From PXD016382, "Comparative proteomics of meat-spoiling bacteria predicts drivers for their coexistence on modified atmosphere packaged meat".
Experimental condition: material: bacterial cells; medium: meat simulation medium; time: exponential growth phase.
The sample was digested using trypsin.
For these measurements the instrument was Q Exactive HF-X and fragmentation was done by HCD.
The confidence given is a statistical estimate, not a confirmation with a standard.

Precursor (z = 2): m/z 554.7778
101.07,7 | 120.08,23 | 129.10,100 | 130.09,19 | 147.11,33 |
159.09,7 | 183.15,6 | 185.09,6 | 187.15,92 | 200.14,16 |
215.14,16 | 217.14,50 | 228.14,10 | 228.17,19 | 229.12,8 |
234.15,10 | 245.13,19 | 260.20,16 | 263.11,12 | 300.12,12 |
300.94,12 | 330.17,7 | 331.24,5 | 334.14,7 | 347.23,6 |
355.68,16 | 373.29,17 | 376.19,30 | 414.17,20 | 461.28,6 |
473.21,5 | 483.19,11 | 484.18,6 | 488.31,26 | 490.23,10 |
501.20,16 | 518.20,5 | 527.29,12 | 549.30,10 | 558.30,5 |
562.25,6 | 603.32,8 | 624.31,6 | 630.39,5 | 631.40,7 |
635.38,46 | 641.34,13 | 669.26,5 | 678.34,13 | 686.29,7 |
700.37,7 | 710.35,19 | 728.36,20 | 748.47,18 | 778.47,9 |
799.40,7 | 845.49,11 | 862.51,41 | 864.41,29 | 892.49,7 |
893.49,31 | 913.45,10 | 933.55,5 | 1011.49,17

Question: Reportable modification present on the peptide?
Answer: No, there is none to report.

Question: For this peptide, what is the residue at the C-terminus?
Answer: It is lysine (K).

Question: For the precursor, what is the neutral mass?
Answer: (m/z − 1.00728) × 2 = 1107.541 Da.

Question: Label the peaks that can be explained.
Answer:
120.08 → immonium F
129.10 → y1-H2O
130.09 → y1-NH3
147.11 → y1
159.09 → immonium W
217.14 → a2
234.15 → y2
245.13 → b2
347.23 → y3
549.30 → y5
678.34 → y6
864.41 → y7
1011.49 → y8

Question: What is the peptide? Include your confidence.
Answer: PFWESDISK
Probability correct: 99%